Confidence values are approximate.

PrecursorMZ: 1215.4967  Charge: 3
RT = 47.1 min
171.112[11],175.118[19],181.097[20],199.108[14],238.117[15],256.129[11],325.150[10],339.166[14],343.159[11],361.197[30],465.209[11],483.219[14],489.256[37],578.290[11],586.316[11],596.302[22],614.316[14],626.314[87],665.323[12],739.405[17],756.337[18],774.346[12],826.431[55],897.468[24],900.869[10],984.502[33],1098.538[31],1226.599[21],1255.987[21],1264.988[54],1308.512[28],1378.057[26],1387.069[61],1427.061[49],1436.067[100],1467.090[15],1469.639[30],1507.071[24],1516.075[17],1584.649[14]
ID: TGPTSGLC[+57.0215]PSASPEEDEESEDY[+79.9663]QNSASIHQWR
Chance of being right: 0.60
Runners-up: TGPTSGLC[+57.0215]PSASPEEDEES[+79.9663]EDYQNSASIHQWR (confidence 0.40)
Source protein: Linker for activation of T-cells family member 2 (LAT2, Q9GZY6)
Assigned peaks, taking the likeliest candidate:
1436.067	y24^2
626.314	y4
826.431	y6
1264.988	y20^2
1427.061	y24-H2O^2
489.256	y3
984.502	y8
1098.538	y9
361.197	y2
1469.639	y11
1308.512	y21^2
1507.071	y25-H2O^2
897.468	y7
596.302	b7-H2O
1255.987	y20-H2O^2
1226.599	y10
181.097	internal PT-H2O
175.118	y1
756.337	b8-H2O
739.405	y5
1516.075	y25^2
238.117	b3-H2O
483.219	b6-H2O
614.316	b7
199.108	internal PT
1584.649	y12
339.166	b4-H2O
774.346	b8
586.316	a7
256.129	b3
171.112	internal GL
343.159	internal GPTS
900.869	y14^2

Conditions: The sample under study is from Homo sapiens. The sample: material: cancer cell line. Proteolysis was carried out with trypsin. Data acquired on Q Exactive Plus.